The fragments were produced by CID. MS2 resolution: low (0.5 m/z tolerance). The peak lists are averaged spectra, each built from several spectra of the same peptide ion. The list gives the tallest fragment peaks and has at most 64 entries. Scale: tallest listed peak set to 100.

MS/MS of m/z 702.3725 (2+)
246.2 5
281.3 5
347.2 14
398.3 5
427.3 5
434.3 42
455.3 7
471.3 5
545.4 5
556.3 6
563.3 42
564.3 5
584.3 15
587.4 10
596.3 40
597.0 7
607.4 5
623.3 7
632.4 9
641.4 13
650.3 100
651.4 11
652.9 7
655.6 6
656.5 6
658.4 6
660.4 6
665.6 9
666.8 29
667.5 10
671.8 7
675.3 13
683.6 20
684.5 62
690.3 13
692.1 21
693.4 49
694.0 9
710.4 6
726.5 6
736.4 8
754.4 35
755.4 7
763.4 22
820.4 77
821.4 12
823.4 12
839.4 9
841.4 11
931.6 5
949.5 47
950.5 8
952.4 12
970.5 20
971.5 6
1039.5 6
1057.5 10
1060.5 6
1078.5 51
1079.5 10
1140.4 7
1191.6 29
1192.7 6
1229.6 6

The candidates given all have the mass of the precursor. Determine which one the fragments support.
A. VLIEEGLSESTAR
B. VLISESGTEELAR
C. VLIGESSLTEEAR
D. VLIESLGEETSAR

A, VLIEEGLSESTAR.

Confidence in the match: very strong, 99%
Labelled peaks:
y2 246.2
y3 347.2
y4 434.3
y5 563.3
y6 650.3
y7 763.4
y8 820.4
y9 949.5
y10 1078.5
y11 1191.6
y11++ 596.3
y12++ 652.9
b4 455.3
b5 584.3
b6 641.4
b7 754.4
b8 841.4
b9 970.5
b10 1057.5
b12 1229.6
y5-H2O 545.4
y10-H2O 1060.5
y11-H2O++ 587.4
b6-H2O 623.3
b7-H2O 736.4
b8-H2O 823.4
b9-H2O 952.4
b10-H2O 1039.5
a4 427.3
a5 556.3
a7 726.5
prec-H2O++ 693.4
y5 isotope 564.3
y6 isotope 651.4
b7 isotope 755.4
y8 isotope 821.4
y9 isotope 950.5
b9 isotope 971.5
y10 isotope 1079.5
y11 isotope 1192.7